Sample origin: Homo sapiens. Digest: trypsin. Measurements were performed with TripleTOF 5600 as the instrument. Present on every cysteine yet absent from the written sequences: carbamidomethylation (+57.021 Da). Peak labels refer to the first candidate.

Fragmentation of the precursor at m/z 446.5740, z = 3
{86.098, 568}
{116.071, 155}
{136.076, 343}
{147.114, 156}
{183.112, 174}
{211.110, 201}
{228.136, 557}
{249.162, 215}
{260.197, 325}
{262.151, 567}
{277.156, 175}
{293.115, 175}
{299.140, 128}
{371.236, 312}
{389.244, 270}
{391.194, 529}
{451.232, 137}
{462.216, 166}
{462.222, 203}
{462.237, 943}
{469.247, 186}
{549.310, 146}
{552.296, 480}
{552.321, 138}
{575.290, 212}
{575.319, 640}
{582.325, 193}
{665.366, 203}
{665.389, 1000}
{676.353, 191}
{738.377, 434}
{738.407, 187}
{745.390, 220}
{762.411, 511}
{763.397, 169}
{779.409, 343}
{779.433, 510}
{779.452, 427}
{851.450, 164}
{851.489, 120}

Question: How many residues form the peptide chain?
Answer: It contains 13 residues.

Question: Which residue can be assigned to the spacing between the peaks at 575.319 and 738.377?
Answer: gap=163.058; residue=tyrosine (Y); residue mass=163.063

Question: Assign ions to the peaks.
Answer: y4+ at 462.237 | y5+ at 575.319 | L/I immonium at 86.098 | y2+ at 262.151 | b3+ at 228.136 | y3+ at 391.194 | y6+ at 738.377 | Y immonium at 136.076 | b8-H2O+ at 745.390 | LY-CO internal at 249.162 | y11-H2O++ at 575.290 | b7-H2O+ at 582.325 | b6-H2O+ at 469.247 | LY internal at 277.156 | b8+ at 763.397 | y7+ at 851.450

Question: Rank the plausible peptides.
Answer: GLGTGTLYIAESR
Est. probability: 99%